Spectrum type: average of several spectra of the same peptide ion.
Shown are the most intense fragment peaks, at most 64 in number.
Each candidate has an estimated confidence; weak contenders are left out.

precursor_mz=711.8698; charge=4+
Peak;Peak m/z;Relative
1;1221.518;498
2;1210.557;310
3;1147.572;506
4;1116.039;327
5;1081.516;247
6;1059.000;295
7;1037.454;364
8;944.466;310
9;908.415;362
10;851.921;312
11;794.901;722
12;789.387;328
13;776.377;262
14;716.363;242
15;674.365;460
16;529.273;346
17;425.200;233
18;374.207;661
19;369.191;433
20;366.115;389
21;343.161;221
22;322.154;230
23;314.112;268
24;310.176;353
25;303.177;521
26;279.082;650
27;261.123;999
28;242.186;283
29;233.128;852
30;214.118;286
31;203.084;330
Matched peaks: [(303.18, "y2 +QR"), (529.27, "y4 +PE"), (794.90, "y13(2+)"), (851.92, "y14(2+) +N"), (944.47, "y16(2+) +GQ"), (1059.00, "y18(2+) +NN(+0.98)"), (242.19, "b2 +IK"), (343.16, "int(LNN(+0.98))"), (374.21, "int(PYL)"), (716.36, "int(PYLLNN(+0.98))")]
Assignment: IKPYLLNN(+0.98)GQNPPAREHLQMPEQR (moderate, 75%) or IKPYLLN(+0.98)NGQNPPAREHLQMPEQR (very weak, 15%)
The fragments leave the site open.
Protein's organism: Escherichia coli

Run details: The specimen is from Escherichia coli. Peptides were fragmented with HCD.